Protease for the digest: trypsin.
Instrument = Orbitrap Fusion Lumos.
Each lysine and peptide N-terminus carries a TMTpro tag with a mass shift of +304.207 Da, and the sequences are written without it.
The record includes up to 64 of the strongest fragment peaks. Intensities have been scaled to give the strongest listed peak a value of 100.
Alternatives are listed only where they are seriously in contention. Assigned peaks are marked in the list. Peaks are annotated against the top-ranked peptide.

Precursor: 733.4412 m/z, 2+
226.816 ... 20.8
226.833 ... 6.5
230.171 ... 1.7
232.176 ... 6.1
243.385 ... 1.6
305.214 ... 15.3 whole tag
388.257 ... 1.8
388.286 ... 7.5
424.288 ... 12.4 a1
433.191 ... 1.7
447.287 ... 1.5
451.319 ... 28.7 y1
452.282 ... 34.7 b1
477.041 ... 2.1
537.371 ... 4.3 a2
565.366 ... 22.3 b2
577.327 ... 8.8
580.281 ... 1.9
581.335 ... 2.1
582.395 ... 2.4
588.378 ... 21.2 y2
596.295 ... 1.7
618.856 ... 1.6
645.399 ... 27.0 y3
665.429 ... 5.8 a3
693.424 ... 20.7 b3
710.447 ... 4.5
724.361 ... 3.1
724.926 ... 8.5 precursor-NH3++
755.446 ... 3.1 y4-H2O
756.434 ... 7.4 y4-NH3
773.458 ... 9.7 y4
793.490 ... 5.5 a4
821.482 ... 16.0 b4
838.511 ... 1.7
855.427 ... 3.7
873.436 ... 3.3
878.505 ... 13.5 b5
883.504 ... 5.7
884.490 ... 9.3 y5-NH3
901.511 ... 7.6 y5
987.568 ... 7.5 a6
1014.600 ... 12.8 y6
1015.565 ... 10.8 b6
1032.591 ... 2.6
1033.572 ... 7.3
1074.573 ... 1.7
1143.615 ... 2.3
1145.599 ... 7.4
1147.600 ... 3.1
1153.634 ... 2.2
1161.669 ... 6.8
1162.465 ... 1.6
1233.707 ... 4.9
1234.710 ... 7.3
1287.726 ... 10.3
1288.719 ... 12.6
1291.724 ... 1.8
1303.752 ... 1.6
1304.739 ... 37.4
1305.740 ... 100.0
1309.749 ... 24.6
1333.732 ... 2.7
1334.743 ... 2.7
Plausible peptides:
1) FIQQGHK 99%
Mods: only the fixed ones; Chemical formula: C55[13C]14H110N14[15N]4O16; Backbone bonds with an ion: 6 of 6; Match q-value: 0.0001